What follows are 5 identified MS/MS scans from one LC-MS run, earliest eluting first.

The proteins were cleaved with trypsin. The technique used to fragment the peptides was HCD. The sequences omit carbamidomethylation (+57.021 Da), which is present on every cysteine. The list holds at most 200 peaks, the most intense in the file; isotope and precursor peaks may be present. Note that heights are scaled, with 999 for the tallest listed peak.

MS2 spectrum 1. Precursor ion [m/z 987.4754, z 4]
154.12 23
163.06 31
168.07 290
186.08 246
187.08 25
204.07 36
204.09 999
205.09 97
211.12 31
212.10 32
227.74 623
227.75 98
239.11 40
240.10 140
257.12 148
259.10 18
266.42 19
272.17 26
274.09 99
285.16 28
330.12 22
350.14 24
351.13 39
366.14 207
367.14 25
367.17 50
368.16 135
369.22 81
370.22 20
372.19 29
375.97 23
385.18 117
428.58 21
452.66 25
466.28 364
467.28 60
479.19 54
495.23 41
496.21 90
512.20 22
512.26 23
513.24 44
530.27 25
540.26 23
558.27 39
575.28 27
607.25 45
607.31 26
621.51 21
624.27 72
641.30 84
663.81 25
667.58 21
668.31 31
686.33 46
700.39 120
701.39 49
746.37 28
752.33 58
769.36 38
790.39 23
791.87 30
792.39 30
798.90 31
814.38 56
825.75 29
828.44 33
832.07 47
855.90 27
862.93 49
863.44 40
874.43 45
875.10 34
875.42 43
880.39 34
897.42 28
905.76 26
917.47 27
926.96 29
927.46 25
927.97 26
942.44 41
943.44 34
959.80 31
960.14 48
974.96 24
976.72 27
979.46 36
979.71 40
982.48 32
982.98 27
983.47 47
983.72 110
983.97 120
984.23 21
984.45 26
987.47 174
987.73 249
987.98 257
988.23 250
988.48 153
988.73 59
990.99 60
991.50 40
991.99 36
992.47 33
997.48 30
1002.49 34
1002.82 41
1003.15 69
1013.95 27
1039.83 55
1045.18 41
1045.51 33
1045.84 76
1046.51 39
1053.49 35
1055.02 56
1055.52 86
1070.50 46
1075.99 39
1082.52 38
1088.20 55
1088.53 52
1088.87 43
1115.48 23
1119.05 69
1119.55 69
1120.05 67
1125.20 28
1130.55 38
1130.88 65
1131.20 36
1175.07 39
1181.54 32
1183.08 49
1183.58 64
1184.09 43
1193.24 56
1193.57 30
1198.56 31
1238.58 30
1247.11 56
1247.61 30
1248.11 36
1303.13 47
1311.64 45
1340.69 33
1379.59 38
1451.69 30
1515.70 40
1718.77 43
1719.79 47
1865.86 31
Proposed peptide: GLNSWQQQQQQQQQQQQQQQQQQQQQPHPPPR [0.99]
Formula: C163H252N60O56; Mass error: +0.2 ppm; Cleavages seen: 23 of 31
Marked peaks: 466.28 [y4]; 987.98 [precursor^4+2i]; 988.23 [precursor^4+3i]; 987.73 [precursor^4+i]; 987.47 [precursor^4]; 700.39 [y6]; 385.18 [int(QQQ)]; 1055.52 [y17^2+i]; 369.22 [y3]; 1045.84 [y25^3+2i]; 1119.05 [y18^2]; 1119.55 [y18^2+i]; 1120.05 [y18^2+2i]; 1130.88 [y27^3+i]; 1183.58 [y19^2+i]; 467.28 [y4+i]; 990.99 [y16^2]; 814.38 [b7]; 1055.02 [y17^2]; 1247.11 [y20^2]; 1183.08 [y19^2]; 701.39 [y6+i]; 862.93 [y14^2]; 960.14 [y23^3+i]; 686.33 [b6]; 1070.50 [b9]; 874.43 [y21^3]; 513.24 [int(QQQQ)]; 1184.09 [y19^2+2i]; 1045.18 [y25^3]; 942.44 [b8]; 863.44 [y14^2+i]; 991.50 [y16^2+i]; 558.27 [b5]; 1046.51 [y17-NH3^2]; 1130.55 [y27^3]; 1248.11 [y20^2+2i]; 991.99 [y16^2+2i]; 1053.49 [b9-NH3]; 1002.49 [y24^3]; 1340.69 [y11]; 828.44 [y7]; 1045.51 [y25^3+i]; 1181.54 [b10-NH3]; 982.48 [y16-NH3^2]; 959.80 [y23^3]; 1198.56 [b10]; 668.31 [b6-H2O]; 798.90 [y13^2]; 1238.58 [y20-NH3^2]; 1247.61 [y20^2+i]; 372.19 [b4]; 926.96 [y15^2]; 285.16 [b3]; 746.37 [y18^3]; 927.97 [y15^2+2i]; 272.17 [y2]; 927.46 [y15^2+i]; 530.27 [a5]; 790.39 [y13-NH3^2]; 540.26 [b5-H2O]

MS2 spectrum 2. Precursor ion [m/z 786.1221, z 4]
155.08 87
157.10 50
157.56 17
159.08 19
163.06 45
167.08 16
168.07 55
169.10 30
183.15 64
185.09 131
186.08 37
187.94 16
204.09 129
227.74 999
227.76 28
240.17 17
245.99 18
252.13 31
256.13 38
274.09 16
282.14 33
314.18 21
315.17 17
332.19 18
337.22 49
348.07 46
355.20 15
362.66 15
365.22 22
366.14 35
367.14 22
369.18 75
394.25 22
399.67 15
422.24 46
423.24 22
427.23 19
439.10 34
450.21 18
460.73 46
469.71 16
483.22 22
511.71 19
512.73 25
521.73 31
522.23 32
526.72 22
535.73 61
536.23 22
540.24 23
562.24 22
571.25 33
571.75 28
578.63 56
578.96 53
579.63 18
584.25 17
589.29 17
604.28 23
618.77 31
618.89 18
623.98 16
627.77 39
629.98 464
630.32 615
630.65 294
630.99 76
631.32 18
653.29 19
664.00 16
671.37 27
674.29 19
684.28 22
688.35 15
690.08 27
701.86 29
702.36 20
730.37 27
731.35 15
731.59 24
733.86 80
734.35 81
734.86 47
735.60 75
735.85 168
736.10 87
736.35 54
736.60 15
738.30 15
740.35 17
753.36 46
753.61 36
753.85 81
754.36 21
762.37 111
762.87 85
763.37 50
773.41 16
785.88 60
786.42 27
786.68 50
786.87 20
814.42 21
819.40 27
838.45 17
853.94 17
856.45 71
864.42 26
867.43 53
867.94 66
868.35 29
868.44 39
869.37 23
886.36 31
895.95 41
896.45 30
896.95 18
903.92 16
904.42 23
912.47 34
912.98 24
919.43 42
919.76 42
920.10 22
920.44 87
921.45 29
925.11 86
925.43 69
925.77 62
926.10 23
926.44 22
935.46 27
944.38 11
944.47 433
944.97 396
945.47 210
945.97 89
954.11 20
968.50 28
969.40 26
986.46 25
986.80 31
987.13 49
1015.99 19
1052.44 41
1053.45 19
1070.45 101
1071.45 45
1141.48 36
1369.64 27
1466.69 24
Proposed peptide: [Acetyl]-AAPSPSGGGGSGGGGGTPGPIGPPASGHPAVSSM[Oxidation]QGK [0.90]
Formula: C130H205N41O48S; Mass error: +0.4 ppm; Cleavages seen: 12 of 36
Marked peaks: 630.32 [y20^3+i]; 629.98 [y20^3]; 944.47 [y20^2]; 944.97 [y20^2+i]; 630.65 [y20^3+2i]; 945.47 [y20^2+2i]; 185.09 [b2]; 762.37 [y16^2]; 945.97 [y20^2+3i]; 920.44 [y9]; 925.11 [y33^3]; 762.87 [y16^2+i]; 734.35 [y7-H2O]; 753.85 [y16-NH3^2]; 733.86 [y15^2]; 630.99 [y20^3+3i]; 369.18 [b4]; 856.45 [y9-CH4SO]; 867.94 [y18^2+i]; 578.63 [y18^3]; 867.43 [y18^2]; 578.96 [y18^3+i]; 157.10 [a2]; 763.37 [y16^2+2i]; 987.13 [y35^3+2i]; 460.73 [y9^2]; 753.36 [y16-H2O^2]; 422.24 [int(PGPIG)]; 895.95 [y19^2]; 868.44 [y18^2+2i]; 256.13 [int(APS)]; 912.47 [y20-CH4SO^2]; 282.14 [b3]; 252.13 [int(PGP)]; 986.80 [y35^3+i]; 896.45 [y19^2+i]; 921.45 [y9+i]; 701.86 [y15-CH4SO^2]; 1369.64 [y14]; 935.46 [y20-H2O^2]; 730.37 [y16-CH4SO^2]; 986.46 [y35^3]; 912.98 [y20-CH4SO^2+i]; 1466.69 [y15]; 483.22 [int(PSPSGG)]; 423.24 [int(PGPIG)+i]; 365.22 [int(PGPI)]; 314.18 [y3-H2O]; 754.36 [y16-NH3^2+i]; 954.11 [y34^3]; 702.36 [y15-CH4SO^2+i]; 653.29 [y6]; 450.21 [int(PASGH)]; 896.95 [y19^2+2i]; 332.19 [y3]; 589.29 [y6-CH4SO]; 315.17 [y3-NH3]; 167.08 [b2-H2O]; 355.20 [int(PAVS)]

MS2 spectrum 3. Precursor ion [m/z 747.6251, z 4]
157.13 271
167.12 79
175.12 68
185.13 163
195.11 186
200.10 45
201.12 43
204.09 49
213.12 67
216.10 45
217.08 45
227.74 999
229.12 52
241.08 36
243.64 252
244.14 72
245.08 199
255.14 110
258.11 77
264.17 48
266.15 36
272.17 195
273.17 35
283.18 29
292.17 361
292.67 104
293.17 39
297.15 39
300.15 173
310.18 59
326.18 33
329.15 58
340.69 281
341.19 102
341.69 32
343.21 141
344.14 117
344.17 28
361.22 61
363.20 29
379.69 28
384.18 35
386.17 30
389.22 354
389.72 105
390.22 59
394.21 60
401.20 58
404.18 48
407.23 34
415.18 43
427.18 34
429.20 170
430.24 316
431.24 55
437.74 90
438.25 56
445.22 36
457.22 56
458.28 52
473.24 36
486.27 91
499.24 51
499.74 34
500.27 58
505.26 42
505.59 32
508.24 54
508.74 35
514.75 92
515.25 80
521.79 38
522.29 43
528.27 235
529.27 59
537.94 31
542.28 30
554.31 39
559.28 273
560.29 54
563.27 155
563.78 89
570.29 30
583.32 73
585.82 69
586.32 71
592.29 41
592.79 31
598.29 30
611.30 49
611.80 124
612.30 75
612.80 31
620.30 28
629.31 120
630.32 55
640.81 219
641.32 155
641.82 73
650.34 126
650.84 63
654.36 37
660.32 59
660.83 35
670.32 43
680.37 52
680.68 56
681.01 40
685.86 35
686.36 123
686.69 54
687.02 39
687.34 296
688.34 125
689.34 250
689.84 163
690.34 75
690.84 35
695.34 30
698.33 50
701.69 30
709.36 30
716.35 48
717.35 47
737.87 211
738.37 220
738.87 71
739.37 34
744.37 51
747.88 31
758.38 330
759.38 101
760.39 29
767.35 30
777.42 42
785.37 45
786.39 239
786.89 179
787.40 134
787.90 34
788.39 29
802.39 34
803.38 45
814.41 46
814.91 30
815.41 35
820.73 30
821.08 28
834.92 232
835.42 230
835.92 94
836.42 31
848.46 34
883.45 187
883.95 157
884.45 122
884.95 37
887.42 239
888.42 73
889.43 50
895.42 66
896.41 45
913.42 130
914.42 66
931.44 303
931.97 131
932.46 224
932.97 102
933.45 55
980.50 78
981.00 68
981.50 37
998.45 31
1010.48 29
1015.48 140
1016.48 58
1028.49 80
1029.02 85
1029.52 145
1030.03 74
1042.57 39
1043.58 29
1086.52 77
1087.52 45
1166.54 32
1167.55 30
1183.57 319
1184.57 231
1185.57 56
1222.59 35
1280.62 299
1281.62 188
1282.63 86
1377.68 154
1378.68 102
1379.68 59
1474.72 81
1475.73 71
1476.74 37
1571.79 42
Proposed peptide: ALDEVTSSQPPPPPPPPPPAQEAQESAPR [0.99]
Formula: C131H203N35O45; Mass error: +1.4 ppm; Cleavages seen: 27 of 28
Marked peaks: 292.17 [int(PPP)]; 389.22 [int(PPPP)]; 758.38 [y7]; 1183.57 [y11]; 430.24 [y4]; 931.44 [b9]; 1280.62 [y12]; 687.34 [y6]; 559.28 [y5]; 157.13 [a2]; 689.34 [y13^2]; 786.39 [y15^2]; 887.42 [y8]; 528.27 [b5]; 834.92 [y16^2]; 1184.57 [y11+i]; 835.42 [y16^2+i]; 738.37 [y14^2+i]; 640.81 [y12^2]; 737.87 [y14^2]; 245.08 [int(DE)]; 272.17 [y2]; 1281.62 [y12+i]; 883.45 [y17^2]; 195.11 [int(PP)]; 786.89 [y15^2+i]; 300.15 [b3]; 429.20 [b4]; 689.84 [y13^2+i]; 185.13 [b2]; 883.95 [y17^2+i]; 641.32 [y12^2+i]; 1377.68 [y13]; 1029.52 [y20^2+i]; 343.21 [y3]; 1015.48 [y9]; 787.40 [y15^2+2i]; 931.97 [y18^2]; 913.42 [b9-H2O]; 688.34 [y6+i]; 884.45 [y17^2+2i]; 629.31 [b6]; 344.14 [int(DEV)]; 255.14 [y2-NH3]; 1378.68 [y13+i]; 759.38 [y7+i]; 835.92 [y16^2+2i]; 486.27 [int(PPPPP)]; 1282.63 [y12+2i]; 1029.02 [y20^2]; 1474.72 [y14]; 1028.49 [b10]; 167.12 [b2-H2O]; 980.50 [y19^2]; 258.11 [int(QE)]; 1086.52 [y10]; 690.34 [y13^2+2i]; 888.42 [y8+i]; 641.82 [y12^2+2i]; 583.32 [int(PPPPPP)]; 738.87 [y14^2+2i]; 1475.73 [y14+i]; 981.00 [y19^2+i]; 175.12 [y1]; 914.42 [b9-H2O+i]; 394.21 [int(PPAQ)]; 529.27 [b5+i]; 390.22 [int(PPPP)+i]; 1379.68 [y13+2i]; 329.15 [int(AQE)]; 401.20 [a4]; 500.27 [a5]; 1016.48 [y9+i]; 1185.57 [y11+2i]; 630.32 [b6+i]; 431.24 [y4+i]; 560.29 [y5+i]; 508.24 [y9^2]; 229.12 [int(LD)]; 499.24 [y9-H2O^2]; 698.33 [b7-H2O]; 889.43 [y8+2i]; 611.30 [b6-H2O]; 404.18 [int(TSSQ)]; 716.35 [b7]; 216.10 [int(SQ)]; 200.10 [int(AQ)]; 785.37 [b8-H2O]; 1087.52 [y10+i]; 217.08 [int(ES)]; 803.38 [b8]; 670.32 [y6-NH3]; 201.12 [int(VT)]; 1571.79 [y15]; 592.29 [y11^2]; 293.17 [int(PPP)+i]; 297.15 [int(PAQ)]; 1476.74 [y14+2i]; 981.50 [y19^2+2i]; 884.95 [y17^2+3i]; 266.15 [int(PPA)]; 690.84 [y13^2+3i]; 273.17 [y2+i]; 508.74 [y9^2+i]; 1222.59 [b12]; 739.37 [y14^2+3i]; 787.90 [y15^2+3i]; 499.74 [y9-H2O^2+i]; 326.18 [y3-NH3]; 1166.54 [y11-NH3]; 998.45 [y9-NH3]; 836.42 [y16^2+3i]; 592.79 [y11^2+i]; 1167.55 [y11-NH3+i]; 760.39 [y7+2i]; 1010.48 [b10-H2O]; 363.20 [int(PPPA)]; 620.30 [int(PPPAQE)]; 379.69 [y7^2]; 344.17 [y6^2]

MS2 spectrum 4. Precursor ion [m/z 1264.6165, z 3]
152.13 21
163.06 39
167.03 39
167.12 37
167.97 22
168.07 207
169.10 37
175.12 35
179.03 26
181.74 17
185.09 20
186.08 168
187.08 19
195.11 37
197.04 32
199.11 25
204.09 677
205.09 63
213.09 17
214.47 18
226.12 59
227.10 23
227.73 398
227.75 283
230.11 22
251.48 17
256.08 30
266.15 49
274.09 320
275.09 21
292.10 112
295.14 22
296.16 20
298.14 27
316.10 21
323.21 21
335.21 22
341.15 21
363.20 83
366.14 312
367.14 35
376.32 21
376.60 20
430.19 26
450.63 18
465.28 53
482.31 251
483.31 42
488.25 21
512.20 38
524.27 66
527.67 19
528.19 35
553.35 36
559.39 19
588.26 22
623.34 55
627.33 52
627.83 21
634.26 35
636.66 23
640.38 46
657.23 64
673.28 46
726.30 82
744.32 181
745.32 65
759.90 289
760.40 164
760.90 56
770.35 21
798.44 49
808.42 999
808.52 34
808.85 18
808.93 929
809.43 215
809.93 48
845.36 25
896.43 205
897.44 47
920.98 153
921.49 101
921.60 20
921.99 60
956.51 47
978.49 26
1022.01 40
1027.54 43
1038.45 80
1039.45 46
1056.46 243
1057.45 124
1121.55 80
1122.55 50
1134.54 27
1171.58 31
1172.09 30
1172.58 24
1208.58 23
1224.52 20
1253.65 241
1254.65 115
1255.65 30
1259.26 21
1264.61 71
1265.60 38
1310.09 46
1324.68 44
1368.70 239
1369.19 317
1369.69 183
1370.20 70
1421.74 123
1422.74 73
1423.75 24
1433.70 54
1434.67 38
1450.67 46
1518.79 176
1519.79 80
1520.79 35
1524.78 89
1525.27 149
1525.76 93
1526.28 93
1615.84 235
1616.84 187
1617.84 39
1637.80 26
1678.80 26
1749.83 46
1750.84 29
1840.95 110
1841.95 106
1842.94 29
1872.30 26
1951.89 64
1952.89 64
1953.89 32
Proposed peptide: AETGAGEGAPSQPPTVEVASDPQPPPAPEASASASAPPLR [0.99]
Formula: C162H255N45O60; Mass error: -0.2 ppm; Cleavages seen: 21 of 39
Marked peaks: 808.42 [y17^2]; 808.93 [y17^2+i]; 1369.19 [y28^2+i]; 759.90 [y16^2]; 482.31 [y4]; 1056.46 [b12]; 1253.65 [y13]; 1368.70 [y28^2]; 1615.84 [y17]; 809.43 [y17^2+2i]; 1616.84 [y17+i]; 1369.69 [y28^2+2i]; 744.32 [b9]; 1518.79 [y16]; 760.40 [y16^2+i]; 920.98 [y19^2]; 1525.27 [y31^2+i]; 1057.45 [b12+i]; 1421.74 [y15]; 1254.65 [y13+i]; 1840.95 [y19]; 1841.95 [y19+i]; 921.49 [y19^2+i]; 1525.76 [y31^2+2i]; 1524.78 [y31^2]; 363.20 [int(PPPA)]; 726.30 [b9-H2O]; 1038.45 [b12-H2O]; 1519.79 [y16+i]; 1422.74 [y15+i]; 1264.61 [precursor^3]; 1370.20 [y28^2+3i]; 524.27 [int(PPTVE)]; 745.32 [b9+i]; 1952.89 [b21+i]; 1951.89 [b21]; 921.99 [y19^2+2i]; 226.12 [int(QP)]; 760.90 [y16^2+2i]; 623.34 [int(PPTVEV)]; 465.28 [y4-NH3]; 627.33 [y13^2]; 266.15 [int(PPA)]; 798.44 [y8]; 809.93 [y17^2+3i]; 956.51 [y10]; 673.28 [b8]; 1039.45 [b12-H2O+i]; 1450.67 [b16]; 1749.83 [b19]; 640.38 [y6]; 1324.68 [y14]; 1027.54 [y11]; 483.31 [y4+i]; 1022.01 [y21^2]; 1617.84 [y17+2i]; 167.12 [int(PP-CO)]; 169.10 [int(AP)]; 195.11 [int(PP)]; 553.35 [y5]; 175.12 [y1]; 1520.79 [y16+2i]; 1953.89 [b21+2i]; 1171.58 [y24^2]; 1255.65 [y13+2i]; 1172.09 [y24^2+i]; 1842.94 [y19+2i]; 1750.84 [b19+i]; 298.14 [int(APE)]; 1678.80 [b18]; 430.19 [b5]; 978.49 [y20^2]; 199.11 [int(PT)]; 1172.58 [y24^2+2i]; 1423.75 [y15+2i]; 227.10 [int(PE)]; 230.11 [int(TGA)]; 341.15 [b4-H2O]; 627.83 [y13^2+i]; 296.16 [int(PPT)]; 185.09 [int(PS)]; 213.09 [int(DP)]

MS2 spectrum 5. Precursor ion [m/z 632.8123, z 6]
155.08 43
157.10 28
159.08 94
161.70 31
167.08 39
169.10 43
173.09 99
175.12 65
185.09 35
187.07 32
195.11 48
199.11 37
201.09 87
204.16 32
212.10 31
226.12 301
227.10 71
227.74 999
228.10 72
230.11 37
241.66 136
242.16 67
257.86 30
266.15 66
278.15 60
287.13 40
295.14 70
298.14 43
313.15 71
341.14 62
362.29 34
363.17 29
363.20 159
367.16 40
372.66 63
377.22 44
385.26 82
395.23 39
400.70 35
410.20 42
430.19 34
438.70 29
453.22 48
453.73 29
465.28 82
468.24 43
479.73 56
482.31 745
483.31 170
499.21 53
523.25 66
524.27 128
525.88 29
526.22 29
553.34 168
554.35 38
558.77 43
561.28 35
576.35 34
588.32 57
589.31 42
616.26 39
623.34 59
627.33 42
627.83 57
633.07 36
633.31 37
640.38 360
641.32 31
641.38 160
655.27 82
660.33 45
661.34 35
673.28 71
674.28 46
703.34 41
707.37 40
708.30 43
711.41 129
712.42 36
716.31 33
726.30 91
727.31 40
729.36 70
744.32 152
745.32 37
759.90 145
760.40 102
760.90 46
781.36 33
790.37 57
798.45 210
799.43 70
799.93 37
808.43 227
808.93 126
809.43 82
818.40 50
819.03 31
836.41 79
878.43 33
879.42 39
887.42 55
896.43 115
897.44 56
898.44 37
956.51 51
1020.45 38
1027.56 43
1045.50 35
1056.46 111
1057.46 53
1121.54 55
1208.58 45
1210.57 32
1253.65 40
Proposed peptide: AETGAGEGAPSQPPTVEVASDPQPPPAPEASASASAPPLR [0.90]
Formula: C162H255N45O60; Mass error: +0.4 ppm; Cleavages seen: 18 of 39
Marked peaks: 482.31 [y4]; 640.38 [y6]; 226.12 [int(QP)]; 808.43 [y17^2]; 798.45 [y8]; 483.31 [y4+i]; 553.34 [y5]; 641.38 [y6+i]; 363.20 [int(PPPA)]; 744.32 [b9]; 759.90 [y16^2]; 241.66 [y4^2]; 711.41 [y7]; 524.27 [int(PPTVE)]; 808.93 [y17^2+i]; 1056.46 [b12]; 760.40 [y16^2+i]; 173.09 [a2]; 159.08 [int(TG)]; 726.30 [b9-H2O]; 201.09 [b2]; 465.28 [y4-NH3]; 809.43 [y17^2+2i]; 385.26 [y3]; 655.27 [b8-H2O]; 313.15 [int(PSQ)]; 227.10 [int(PE)]; 673.28 [b8]; 295.14 [int(PSQ-H2O)]; 242.16 [y4^2+i]; 266.15 [int(PPA)]; 175.12 [y1]; 341.14 [b4-H2O]; 623.34 [int(PPTVEV)]; 627.83 [y13^2+i]; 588.32 [int(PQPPPA)]; 1057.46 [b12+i]; 956.51 [y10]; 195.11 [int(PP)]; 760.90 [y16^2+2i]; 674.28 [b8+i]; 1027.56 [y11]; 298.14 [int(APE)]; 169.10 [int(AP)]; 410.20 [int(PSQP)]; 627.33 [y13^2]; 1253.65 [y13]; 727.31 [b9-H2O+i]; 287.13 [int(TGAG)]; 616.26 [b7]; 395.23 [int(PPTV)]; 167.08 [int(PS-H2O)]; 554.35 [y5+i]; 230.11 [int(TGA)]; 199.11 [int(PT)]; 745.32 [b9+i]; 712.42 [y7+i]; 185.09 [int(PS)]; 430.19 [b5]; 187.07 [int(GE)]; 212.10 [int(TGA-H2O)]; 157.10 [int(PS-CO)]